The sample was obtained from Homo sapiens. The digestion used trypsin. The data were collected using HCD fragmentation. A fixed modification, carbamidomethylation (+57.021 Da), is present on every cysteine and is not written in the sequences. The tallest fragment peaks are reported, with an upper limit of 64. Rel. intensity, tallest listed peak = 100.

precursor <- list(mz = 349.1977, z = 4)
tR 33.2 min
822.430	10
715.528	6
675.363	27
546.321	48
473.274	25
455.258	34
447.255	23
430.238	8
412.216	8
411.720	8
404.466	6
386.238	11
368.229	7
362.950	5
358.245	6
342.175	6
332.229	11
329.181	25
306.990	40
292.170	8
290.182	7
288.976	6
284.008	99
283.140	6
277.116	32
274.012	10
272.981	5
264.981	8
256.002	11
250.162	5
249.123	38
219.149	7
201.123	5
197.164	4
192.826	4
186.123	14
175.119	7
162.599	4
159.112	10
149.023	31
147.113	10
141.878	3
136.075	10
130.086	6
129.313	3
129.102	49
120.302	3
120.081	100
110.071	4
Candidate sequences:
1. KGSISVFEVDGKK - 0.99
Modifications: none; Precursor error: +0.3 ppm; Explained intensity: 59%; Backbone bonds with an ion: 9 of 12; Protein's organism: Homo sapiens
Ions assigned: 120.081: F immonium, 129.102: y(1)-H2O, 130.086: y(1)-NH3, 147.113: y(1), 186.123: b(2), 201.123: int SI, 249.123: int FE-CO, 277.116: int FE, 329.181: y(6)-H2O(2+), 332.229: y(3), 358.245: a(4), 368.229: b(4)-H2O, 386.238: b(4), 411.720: y(7)(2+), 447.255: y(4), 455.258: b(5)-H2O, 473.274: b(5), 546.321: y(5), 675.363: y(6), 822.430: y(7)